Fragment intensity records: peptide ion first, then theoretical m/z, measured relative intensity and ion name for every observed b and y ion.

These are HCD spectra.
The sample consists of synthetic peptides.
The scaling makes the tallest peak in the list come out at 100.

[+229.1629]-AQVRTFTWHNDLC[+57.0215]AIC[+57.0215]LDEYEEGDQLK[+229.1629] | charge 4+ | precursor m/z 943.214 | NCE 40
1454.685 (3) [y10]; 1356.737 (5) [b9]; 1339.658 (4) [y9]; 1219.678 (10) [b8]; 1216.096 (7) [b18^2+]
1210.615 (9) [y8]; 1047.552 (18) [y7]; 1033.599 (5) [b7]; 1022.025 (12) [b15^2+]; 965.483 (39) [b14^2+]
929.965 (32) [b13^2+]; 918.509 (24) [y6]; 849.949 (34) [b12^2+]; 793.407 (95) [b11^2+]; 789.467 (39) [y5]
735.894 (14) [b10^2+]; 732.445 (12) [y4]; 684.435 (3) [b4]; 678.872 (26) [b9^2+]; 643.991 (12) [b14^3+]
620.312 (28) [b13^3+]; 617.418 (29) [y3]; 610.343 (13) [b8^2+]; 566.969 (25) [b12^3+]; 529.274 (100) [b11^3+]
517.303 (5) [b7^2+]; 490.932 (12) [b10^3+]; 489.360 (39) [y2]; 452.917 (4) [b9^3+]; 429.266 (4) [b2]
393.245 (2) [b5^2+]; 376.276 (90) [y1]; 301.207 (5) [b1]

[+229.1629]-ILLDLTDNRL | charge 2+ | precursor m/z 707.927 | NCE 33
1127.651 (2) [b8]; 1072.600 (19) [y9]; 1013.608 (49) [b7]; 959.516 (10) [y8]; 898.581 (6) [b6]
846.432 (9) [y7]; 797.533 (10) [b5]; 731.405 (44) [y6]; 684.449 (54) [b4]; 642.380 (18) [b9^2+]
618.321 (6) [y5]; 569.422 (12) [b3]; 517.273 (2) [y4]; 456.338 (19) [b2]; 402.246 (100) [y3]
343.254 (31) [b1]; 288.203 (2) [y2]

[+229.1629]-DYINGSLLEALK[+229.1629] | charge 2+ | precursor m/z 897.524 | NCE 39
1449.851 (4) [y11]; 1418.773 (4) [b11]; 1305.689 (9) [b10]; 1286.788 (6) [y10]; 1234.652 (17) [b9]
1173.704 (16) [y9]; 1105.609 (14) [b8]; 1059.661 (13) [y8]; 1002.640 (6) [y7]; 992.525 (23) [b7]
915.608 (8) [y6]; 879.441 (35) [b6]; 802.524 (22) [y5]; 792.409 (16) [b5]; 735.387 (24) [b4]
689.440 (25) [y4]; 621.345 (39) [b3]; 560.397 (44) [y3]; 508.260 (74) [b2]; 489.360 (30) [y2]
376.276 (77) [y1]; 345.197 (100) [b1]

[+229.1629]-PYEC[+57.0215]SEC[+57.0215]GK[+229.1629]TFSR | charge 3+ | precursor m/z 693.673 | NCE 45
1752.788 (6) [y12]; 1589.725 (5) [y11]; 1460.682 (6) [y10]; 1300.652 (9) [y9]; 1212.486 (3) [b8]
1155.465 (4) [b7]; 1084.577 (13) [y7]; 995.434 (12) [b6]; 952.950 (3) [b12^2+]; 924.546 (6) [y6]
909.434 (6) [b11^2+]; 876.898 (3) [y12^2+]; 866.392 (14) [b5]; 785.376 (4) [b9^2+]; 779.360 (26) [b4]
730.845 (3) [y10^2+]; 650.829 (3) [y9^2+]; 619.329 (73) [b3]; 542.792 (3) [y7^2+]; 510.267 (13) [y4]
490.286 (63) [b2]; 462.777 (5) [y6^2+]; 409.219 (16) [y3]; 327.223 (3) [b1]; 262.151 (16) [y2]
175.119 (100) [y1]

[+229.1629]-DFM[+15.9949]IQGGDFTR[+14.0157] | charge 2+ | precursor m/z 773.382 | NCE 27
1357.630 (5) [b10]; 1256.582 (6) [b9]; 1201.567 (13) [y10]; 1109.513 (42) [b8]; 1054.499 (5) [y9]
907.463 (6) [y8]; 880.444 (12) [b5]; 794.379 (17) [y7]; 752.385 (20) [b4]; 666.321 (18) [y6]
639.301 (17) [b3]; 609.299 (5) [y5]; 492.266 (16) [b2]; 437.251 (100) [y3]; 345.197 (46) [b1]
189.135 (34) [y1]

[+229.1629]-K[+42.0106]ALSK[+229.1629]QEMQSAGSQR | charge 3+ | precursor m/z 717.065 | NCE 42
1565.790 (4) [y12]; 1121.500 (8) [y10]; 993.442 (8) [y9]; 988.038 (8) [b14^2+]; 864.399 (21) [y8]
816.463 (3) [b10^2+]; 772.947 (10) [b9^2+]; 733.359 (14) [y7]; 708.918 (7) [b8^2+]; 671.429 (16) [b4]
643.398 (33) [b7^2+]; 605.300 (22) [y6]; 584.397 (38) [b3]; 578.876 (13) [b6^2+]; 518.268 (14) [y5]
514.847 (14) [b5^2+]; 471.313 (60) [b2]; 447.231 (15) [y4]; 400.276 (100) [b1]; 390.210 (6) [y3]
303.178 (11) [y2]; 175.119 (90) [y1]

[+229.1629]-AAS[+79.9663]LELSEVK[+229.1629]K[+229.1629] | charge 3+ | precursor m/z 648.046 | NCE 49
1048.677 (6) [y5]; 961.645 (3) [y4]; 832.602 (4) [y3]; 733.534 (10) [y2]; 581.384 (4) [y6^2+]
524.842 (4) [y5^2+]; 416.805 (5) [y3^2+]; 376.276 (73) [y1]; 372.244 (51) [b2]; 367.270 (4) [y2^2+]
301.207 (100) [b1]

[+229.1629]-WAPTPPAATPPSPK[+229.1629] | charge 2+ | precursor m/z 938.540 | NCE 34
1389.794 (5) [y12]; 1191.693 (15) [y10]; 1122.615 (10) [b9]; 1094.641 (5) [y9]; 1021.567 (6) [b8]
997.588 (2) [y8]; 950.530 (3) [b7]; 926.551 (4) [y7]; 855.514 (11) [y6]; 754.466 (100) [y5]
730.919 (2) [y13^2+]; 695.401 (1) [y12^2+]; 685.387 (38) [b4]; 657.413 (22) [y4]; 596.350 (26) [y10^2+]
584.339 (4) [b3]; 560.361 (13) [y3]; 487.287 (83) [b2]; 473.328 (58) [y2]; 416.250 (59) [b1]
376.276 (7) [y1]

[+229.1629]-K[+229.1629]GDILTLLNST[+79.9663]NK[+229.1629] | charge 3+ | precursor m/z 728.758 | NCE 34
1426.903 (3) [b9]; 1312.860 (3) [b8]; 1199.776 (3) [b7]; 1098.576 (3) [y7]; 1086.692 (6) [b6]
985.645 (4) [b5]; 872.561 (4) [b4]; 872.408 (8) [y5]; 759.477 (8) [b3]; 758.365 (2) [y4]
713.955 (40) [b9^2+]; 656.934 (63) [b8^2+]; 600.392 (100) [b7^2+]; 543.850 (96) [b6^2+]; 493.326 (43) [b5^2+]
493.249 (2) [y6^2+]; 490.319 (38) [y2]; 436.784 (21) [b4^2+]; 380.242 (80) [b3^2+]; 376.276 (37) [y1]
336.170 (3) [y3^2+]

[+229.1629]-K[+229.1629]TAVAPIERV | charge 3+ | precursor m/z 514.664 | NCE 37
955.557 (7) [y9]; 929.618 (5) [b5]; 858.581 (3) [b4]; 854.509 (4) [y8]; 783.472 (8) [y7]
759.513 (2) [b3]; 684.404 (20) [y6]; 634.903 (21) [b8^2+]; 613.367 (18) [y5]; 587.428 (2) [b1]
570.381 (27) [b7^2+]; 516.314 (3) [y4]; 513.839 (15) [b6^2+]; 465.313 (100) [b5^2+]; 429.794 (45) [b4^2+]
403.230 (2) [y3]; 380.260 (44) [b3^2+]; 344.742 (15) [b2^2+]; 307.187 (5) [y5^2+]; 294.218 (13) [b1^2+]
274.187 (21) [y2]; 118.086 (3) [y1]

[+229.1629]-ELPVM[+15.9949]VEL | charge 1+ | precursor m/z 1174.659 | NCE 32
1043.564 (8) [b7]; 914.522 (8) [b6]; 816.454 (4) [y7]; 815.453 (17) [b5]; 703.370 (9) [y6]
668.418 (41) [b4]; 569.350 (17) [b3]; 507.248 (3) [y4]; 472.297 (100) [b2]; 359.213 (64) [b1]
261.145 (1) [y2]

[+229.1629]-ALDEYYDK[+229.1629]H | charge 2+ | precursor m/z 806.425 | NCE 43
1099.515 (38) [b7]; 1083.531 (7) [y6]; 984.488 (9) [b6]; 954.488 (8) [y5]; 821.424 (26) [b5]
791.425 (8) [y4]; 658.361 (62) [b4]; 628.362 (12) [y3]; 529.318 (100) [b3]; 513.335 (50) [y2]
414.291 (23) [b2]; 301.207 (58) [b1]; 156.077 (36) [y1]

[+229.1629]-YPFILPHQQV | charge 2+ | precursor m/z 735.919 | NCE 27
1225.693 (3) [b8]; 1097.635 (21) [b7]; 1078.604 (17) [y9]; 960.576 (3) [b6]; 863.523 (100) [b5]
834.483 (2) [y7]; 750.439 (34) [b4]; 721.399 (12) [y6]; 677.379 (86) [b9^2+]; 637.355 (7) [b3]
613.350 (87) [b8^2+]; 608.315 (79) [y5]; 549.321 (27) [b7^2+]; 511.262 (11) [y4]; 490.286 (1) [b2]
393.234 (42) [b1]; 374.203 (15) [y3]; 246.145 (3) [y2]